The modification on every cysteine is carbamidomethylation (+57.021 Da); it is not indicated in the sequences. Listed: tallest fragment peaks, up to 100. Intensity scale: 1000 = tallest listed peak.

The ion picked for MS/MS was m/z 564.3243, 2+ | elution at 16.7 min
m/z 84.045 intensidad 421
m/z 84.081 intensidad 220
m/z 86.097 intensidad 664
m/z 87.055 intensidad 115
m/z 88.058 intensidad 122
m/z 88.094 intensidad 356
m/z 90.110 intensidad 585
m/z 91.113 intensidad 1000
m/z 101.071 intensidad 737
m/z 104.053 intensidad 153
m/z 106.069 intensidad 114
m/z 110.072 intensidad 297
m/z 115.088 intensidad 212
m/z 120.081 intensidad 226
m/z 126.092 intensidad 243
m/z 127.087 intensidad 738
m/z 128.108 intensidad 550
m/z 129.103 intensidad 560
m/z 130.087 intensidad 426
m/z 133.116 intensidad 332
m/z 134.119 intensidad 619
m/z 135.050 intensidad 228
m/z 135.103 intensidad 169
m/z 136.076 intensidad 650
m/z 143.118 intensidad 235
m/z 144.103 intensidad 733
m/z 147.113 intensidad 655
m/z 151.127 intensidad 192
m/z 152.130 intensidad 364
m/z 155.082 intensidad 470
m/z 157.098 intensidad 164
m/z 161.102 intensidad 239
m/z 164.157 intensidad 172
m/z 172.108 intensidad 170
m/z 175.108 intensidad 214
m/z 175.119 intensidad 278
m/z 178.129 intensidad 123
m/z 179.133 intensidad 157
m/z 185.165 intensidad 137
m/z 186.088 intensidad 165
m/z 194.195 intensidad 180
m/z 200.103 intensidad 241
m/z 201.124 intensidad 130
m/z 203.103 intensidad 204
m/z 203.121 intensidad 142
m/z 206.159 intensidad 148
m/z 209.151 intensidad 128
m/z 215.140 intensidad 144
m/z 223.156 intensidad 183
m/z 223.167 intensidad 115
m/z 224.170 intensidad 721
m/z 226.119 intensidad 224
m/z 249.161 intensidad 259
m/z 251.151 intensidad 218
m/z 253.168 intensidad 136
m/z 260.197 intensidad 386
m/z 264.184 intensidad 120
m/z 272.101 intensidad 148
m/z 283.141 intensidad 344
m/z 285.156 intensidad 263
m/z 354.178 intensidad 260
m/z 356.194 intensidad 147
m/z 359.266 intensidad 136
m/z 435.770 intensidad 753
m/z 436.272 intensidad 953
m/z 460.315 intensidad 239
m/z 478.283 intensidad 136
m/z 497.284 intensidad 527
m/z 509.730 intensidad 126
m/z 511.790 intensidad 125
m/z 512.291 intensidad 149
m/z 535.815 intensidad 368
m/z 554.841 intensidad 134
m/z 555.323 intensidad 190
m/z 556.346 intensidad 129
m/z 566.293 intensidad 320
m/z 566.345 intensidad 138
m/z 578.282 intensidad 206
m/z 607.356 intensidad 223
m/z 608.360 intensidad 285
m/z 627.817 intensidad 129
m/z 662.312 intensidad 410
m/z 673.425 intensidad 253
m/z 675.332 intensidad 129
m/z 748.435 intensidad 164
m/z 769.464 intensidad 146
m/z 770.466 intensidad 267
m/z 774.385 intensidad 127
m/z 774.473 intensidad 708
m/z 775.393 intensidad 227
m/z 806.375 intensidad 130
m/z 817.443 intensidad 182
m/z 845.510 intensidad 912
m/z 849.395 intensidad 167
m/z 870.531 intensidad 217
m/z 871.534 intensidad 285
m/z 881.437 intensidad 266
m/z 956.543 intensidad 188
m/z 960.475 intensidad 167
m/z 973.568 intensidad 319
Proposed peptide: GPQATNVTVIK
P(correct): 99%
Competing matches: none
Modified residues: none; Elemental formula: C49H86N14O16; Monoisotopic mass: 1126.6346 Da; Share of listed intensity explained: 32%; Precursor neutral mass: 1126.634 Da; Residues the ladder does not order: N6-V7
Peak assignments:
  845.510 y8
  127.087 a2
  101.071 imm. Q
  774.473 y7
  86.097 imm. L/I
  147.113 y1
  129.103 y1-H2O
  155.082 b2
  130.087 y1-NH3
  84.045 imm. Q-NH3
  260.197 y2
  535.815 y10++
  283.141 b3
  973.568 y9
  354.178 b4
  673.425 y6
  460.315 y4
  84.081 imm. K-NH3
  555.323 parent-H2O++
  956.543 y9-NH3
  359.266 y3
  478.283 y9-H2O++
  87.055 imm. N

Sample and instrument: enzyme=trypsin. Spectra were recorded on Orbitrap Fusion Lumos using HCD fragmentation.